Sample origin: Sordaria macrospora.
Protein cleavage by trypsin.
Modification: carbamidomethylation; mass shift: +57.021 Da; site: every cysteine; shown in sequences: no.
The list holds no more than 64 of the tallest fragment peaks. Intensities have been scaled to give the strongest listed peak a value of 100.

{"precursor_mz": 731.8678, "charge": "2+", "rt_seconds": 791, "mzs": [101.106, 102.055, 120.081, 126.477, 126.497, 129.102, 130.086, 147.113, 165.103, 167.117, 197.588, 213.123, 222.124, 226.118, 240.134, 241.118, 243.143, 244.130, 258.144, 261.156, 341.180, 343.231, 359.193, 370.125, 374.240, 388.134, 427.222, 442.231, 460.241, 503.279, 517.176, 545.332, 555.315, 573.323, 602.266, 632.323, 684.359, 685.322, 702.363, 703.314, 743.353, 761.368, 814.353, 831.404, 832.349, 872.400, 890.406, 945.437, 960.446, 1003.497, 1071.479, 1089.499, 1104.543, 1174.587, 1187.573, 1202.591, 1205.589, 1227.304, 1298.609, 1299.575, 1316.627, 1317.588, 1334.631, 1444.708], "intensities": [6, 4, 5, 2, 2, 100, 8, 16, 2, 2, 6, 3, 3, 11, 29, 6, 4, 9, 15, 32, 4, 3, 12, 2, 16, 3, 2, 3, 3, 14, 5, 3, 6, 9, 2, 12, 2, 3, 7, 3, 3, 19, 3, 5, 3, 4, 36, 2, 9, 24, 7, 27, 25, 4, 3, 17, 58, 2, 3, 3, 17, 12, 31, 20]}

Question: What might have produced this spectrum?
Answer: KETTIEEEELNK 0.99

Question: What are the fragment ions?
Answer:
147.11,y(1)
261.16,y(2)
374.24,y(3)
503.28,y(4)
632.32,y(5)
761.37,y(6)
890.41,y(7)
1003.50,y(8)
1104.54,y(9)
1205.59,y(10)
1334.63,y(11)
258.14,b(2)
359.19,b(3)
460.24,b(4)
573.32,b(5)
702.36,b(6)
831.40,b(7)
960.45,b(8)
1089.50,b(9)
1202.59,b(10)
1316.63,b(11)
129.10,y(1)-H2O
130.09,y(1)-NH3
243.14,y(2)-H2O
244.13,y(2)-NH3
743.35,y(6)-H2O
872.40,y(7)-H2O
1187.57,y(10)-H2O
1317.59,y(11)-NH3
240.13,b(2)-H2O
241.12,b(2)-NH3
341.18,b(3)-H2O
442.23,b(4)-H2O
555.32,b(5)-H2O
684.36,b(6)-H2O
1071.48,b(9)-H2O
1298.61,b(11)-H2O
1299.58,b(11)-NH3
101.11,a(1)
545.33,a(5)
1174.59,a(10)
370.13,internal-EEE-H2O
388.13,internal-EEE
517.18,internal-EEEE
102.06,immonium E

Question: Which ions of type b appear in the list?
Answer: b2, b3, b4, b5, b6, b7, b8, b9, b10 and b11.

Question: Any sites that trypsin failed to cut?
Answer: 1, C-terminal to K1.

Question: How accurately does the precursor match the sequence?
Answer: m/z calculated: 731.8672. Resulting error: +0.8 ppm.